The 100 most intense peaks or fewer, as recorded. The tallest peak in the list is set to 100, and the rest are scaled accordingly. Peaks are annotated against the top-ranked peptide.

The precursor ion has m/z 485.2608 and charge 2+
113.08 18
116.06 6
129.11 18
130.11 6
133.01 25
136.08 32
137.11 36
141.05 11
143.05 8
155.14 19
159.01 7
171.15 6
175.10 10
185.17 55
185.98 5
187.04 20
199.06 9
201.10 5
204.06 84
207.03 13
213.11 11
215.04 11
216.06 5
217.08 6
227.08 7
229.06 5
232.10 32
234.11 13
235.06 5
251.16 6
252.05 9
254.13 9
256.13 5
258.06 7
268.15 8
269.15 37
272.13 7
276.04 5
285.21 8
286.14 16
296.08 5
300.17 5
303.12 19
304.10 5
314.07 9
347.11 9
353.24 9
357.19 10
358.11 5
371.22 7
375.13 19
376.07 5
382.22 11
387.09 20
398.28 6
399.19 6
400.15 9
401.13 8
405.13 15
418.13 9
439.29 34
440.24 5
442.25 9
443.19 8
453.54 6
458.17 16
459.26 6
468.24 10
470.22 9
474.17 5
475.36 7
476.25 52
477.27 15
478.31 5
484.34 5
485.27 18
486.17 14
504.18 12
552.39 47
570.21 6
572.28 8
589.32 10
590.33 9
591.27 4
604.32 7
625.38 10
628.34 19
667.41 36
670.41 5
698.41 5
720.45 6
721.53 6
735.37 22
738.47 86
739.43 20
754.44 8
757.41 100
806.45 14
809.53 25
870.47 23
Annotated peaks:
  155.14 y1
  254.13 y2
  353.24 y3
  468.24 y4
  628.34 y5
  757.41 y6
  870.47 y7
  213.11 b2
  137.11 y1-H2O
  698.41 b6-H2O
  185.17 a2
  476.25 p-H2O++
Shortlist:
1. VIEC(cam)DVVK(+8) | confident, 99%
Mods: carbamidomethylation on C4 and a heavy SILAC label on K8
Formula: C35[13C]6H72N8[15N]2O14S
Theoretical neutral mass: 968.5092 Da
Share of listed intensity explained: 23%
Bond coverage: 7 of 7
Source protein: RNA-binding protein 14 (RBM14, Q96PK6)
Species: Homo sapiens
Measured neutral mass: 968.507 Da

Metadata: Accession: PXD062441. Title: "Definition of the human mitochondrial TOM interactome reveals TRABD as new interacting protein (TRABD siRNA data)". The origin of the sample is Homo sapiens. Sample conditions: strain: HEK293 Flp-In T-REx; material: whole cell lysate; medium: SILAC DMEM high glucose with 10% dialyzed FBS; time: 72 h after siRNA transfection; silac mix: TRABD siRNA versus non-targeting siRNA. Proteolytic enzyme: trypsin. Mass spectrometer Orbitrap Ascend, fragmentation HCD. Low-resolution MS/MS; allow 0.5 m/z on fragment masses.